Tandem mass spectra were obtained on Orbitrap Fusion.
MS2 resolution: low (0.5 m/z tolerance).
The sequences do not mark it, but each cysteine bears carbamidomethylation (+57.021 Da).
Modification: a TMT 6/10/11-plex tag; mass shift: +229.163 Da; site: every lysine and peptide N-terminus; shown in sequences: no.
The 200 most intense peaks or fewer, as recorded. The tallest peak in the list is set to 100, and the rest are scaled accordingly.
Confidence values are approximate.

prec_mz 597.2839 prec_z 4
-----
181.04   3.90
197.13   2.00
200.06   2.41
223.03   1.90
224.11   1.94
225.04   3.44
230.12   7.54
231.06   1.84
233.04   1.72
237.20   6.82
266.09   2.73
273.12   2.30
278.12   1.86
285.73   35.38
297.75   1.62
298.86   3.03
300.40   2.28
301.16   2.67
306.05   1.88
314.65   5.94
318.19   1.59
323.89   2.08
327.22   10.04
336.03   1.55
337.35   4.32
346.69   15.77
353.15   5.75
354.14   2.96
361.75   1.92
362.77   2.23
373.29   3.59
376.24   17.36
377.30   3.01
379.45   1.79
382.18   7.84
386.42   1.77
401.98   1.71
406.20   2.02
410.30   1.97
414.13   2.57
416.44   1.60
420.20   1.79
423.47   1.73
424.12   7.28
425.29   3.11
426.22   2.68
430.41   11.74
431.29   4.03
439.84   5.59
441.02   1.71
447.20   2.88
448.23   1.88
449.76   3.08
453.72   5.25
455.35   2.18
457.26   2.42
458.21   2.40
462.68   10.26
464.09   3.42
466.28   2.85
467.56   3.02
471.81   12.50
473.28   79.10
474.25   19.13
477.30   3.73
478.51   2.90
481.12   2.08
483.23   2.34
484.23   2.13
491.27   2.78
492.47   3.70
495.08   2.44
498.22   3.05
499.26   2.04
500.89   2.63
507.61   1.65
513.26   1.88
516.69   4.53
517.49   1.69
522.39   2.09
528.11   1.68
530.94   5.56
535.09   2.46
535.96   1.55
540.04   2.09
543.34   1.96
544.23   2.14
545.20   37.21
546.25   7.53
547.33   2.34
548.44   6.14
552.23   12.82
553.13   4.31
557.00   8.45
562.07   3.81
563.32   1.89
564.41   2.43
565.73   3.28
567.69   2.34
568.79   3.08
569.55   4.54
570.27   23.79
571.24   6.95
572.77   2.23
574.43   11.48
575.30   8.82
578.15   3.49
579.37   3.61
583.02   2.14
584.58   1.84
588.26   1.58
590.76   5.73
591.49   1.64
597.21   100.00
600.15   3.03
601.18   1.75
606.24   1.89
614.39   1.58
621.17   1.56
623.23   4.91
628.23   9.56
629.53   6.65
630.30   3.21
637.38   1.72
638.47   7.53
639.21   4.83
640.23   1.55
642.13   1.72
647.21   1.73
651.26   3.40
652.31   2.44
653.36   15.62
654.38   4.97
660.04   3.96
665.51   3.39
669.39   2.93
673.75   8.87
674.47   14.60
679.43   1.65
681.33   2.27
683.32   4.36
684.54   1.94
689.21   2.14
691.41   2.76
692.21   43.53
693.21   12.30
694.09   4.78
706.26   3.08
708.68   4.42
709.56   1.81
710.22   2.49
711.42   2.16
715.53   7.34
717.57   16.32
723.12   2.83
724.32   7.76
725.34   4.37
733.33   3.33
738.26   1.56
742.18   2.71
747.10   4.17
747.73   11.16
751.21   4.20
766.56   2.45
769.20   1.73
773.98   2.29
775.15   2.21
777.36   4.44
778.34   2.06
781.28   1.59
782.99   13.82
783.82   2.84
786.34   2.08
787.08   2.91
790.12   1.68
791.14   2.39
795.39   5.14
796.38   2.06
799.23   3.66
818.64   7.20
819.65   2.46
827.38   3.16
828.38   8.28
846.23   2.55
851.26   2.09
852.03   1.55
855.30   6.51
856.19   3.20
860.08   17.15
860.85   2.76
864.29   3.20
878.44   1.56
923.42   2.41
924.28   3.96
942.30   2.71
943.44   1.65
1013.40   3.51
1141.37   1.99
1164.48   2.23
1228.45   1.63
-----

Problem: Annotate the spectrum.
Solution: y1 376.24 | y2 473.28 | y2++ 237.20 | y3 570.27 | y3++ 285.73 | b1 301.16 | b3 545.20 | b4 692.21 | b4++ 346.69 | b5 855.30 | b6++ 471.81 | b7 1013.40 | b9 1228.45 | b11++ 747.73 | b12++ 782.99 | b13++ 818.64 | y3-H2O 552.23 | y4-H3PO4 653.36 | y4-H3PO4++ 327.22 | y5-H3PO4 724.32 | y9-H3PO4++ 574.43 | y10-H3PO4++ 638.47 | y12-H3PO4++ 717.57 | b14-H3PO4++ 860.08 | y7-H3PO4++ or b6-H2O++ 462.68 | y1 M+1 377.30 | y2 M+1 474.25 | b3 M+1 546.25 | y3-H2O M+1 553.13 | y4-H3PO4 M+1 654.38 | b4 M+1 693.21 | y5-H3PO4 M+1 725.34 | b5 M+1 856.19

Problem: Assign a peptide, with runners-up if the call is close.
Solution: AEDM(+15.99)YSAQSHQAAT(+79.97)PPK
Estimated confidence: 99%
Competing matches: none

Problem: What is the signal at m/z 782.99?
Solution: The annotation at m/z 782.99 is b12++, which stands for the first 12 residues (AEDMYSAQSHQA), charge 2+.

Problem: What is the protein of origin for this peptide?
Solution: G-protein coupled receptor family C group 5 member C (GPRC5C, Q9NQ84), residues 410 to 426.

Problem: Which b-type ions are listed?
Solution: b1, b3, b4, b5, b6, b7, b9, b11, b12 and b13.